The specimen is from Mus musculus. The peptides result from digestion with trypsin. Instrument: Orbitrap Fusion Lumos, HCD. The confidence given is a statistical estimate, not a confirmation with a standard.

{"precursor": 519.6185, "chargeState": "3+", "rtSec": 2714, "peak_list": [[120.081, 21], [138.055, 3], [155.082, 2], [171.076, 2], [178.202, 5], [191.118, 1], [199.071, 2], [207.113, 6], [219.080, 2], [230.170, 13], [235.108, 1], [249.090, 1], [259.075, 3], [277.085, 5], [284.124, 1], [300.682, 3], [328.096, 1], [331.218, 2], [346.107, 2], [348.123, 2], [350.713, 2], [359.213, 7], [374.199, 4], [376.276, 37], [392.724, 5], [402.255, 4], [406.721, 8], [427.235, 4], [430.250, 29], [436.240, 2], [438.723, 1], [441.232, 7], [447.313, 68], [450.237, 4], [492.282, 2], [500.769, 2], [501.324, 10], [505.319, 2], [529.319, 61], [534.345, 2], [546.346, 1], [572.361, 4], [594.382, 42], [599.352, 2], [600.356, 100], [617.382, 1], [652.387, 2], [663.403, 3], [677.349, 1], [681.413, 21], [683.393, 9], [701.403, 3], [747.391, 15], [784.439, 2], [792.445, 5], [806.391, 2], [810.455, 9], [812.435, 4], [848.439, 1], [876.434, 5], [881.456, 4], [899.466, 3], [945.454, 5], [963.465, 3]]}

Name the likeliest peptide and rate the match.
(tmt)-EAVAM(ox)ESFAK(tmt), very strong, 99%

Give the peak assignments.
120.081 [immonium F] | 207.113 [internal SF-CO] | 219.080 [internal AM(ox)] | 230.170 [cleaved tag] | 235.108 [internal SF] | 249.090 [internal M(ox)E-CO] | 259.075 [internal M(ox)E-H2O] | 277.085 [internal M(ox)E] | 331.218 [a1] | 348.123 [internal AM(ox)E] | 359.213 [b1] | 376.276 [y1] | 402.255 [a2] | 430.250 [b2] | 447.313 [y2] | 501.324 [a3] | 529.319 [b3] | 572.361 [a4] | 594.382 [y3] | 600.356 [b4] | 663.403 [y4-H2O] | 681.413 [y4] | 683.393 [b5-CH4SO] | 747.391 [b5] | 792.445 [y5-H2O] | 810.455 [y5] | 812.435 [b6-CH4SO] | 848.439 [a6] | 876.434 [b6] | 899.466 [b7-CH4SO] | 945.454 [b7-H2O] | 963.465 [b7]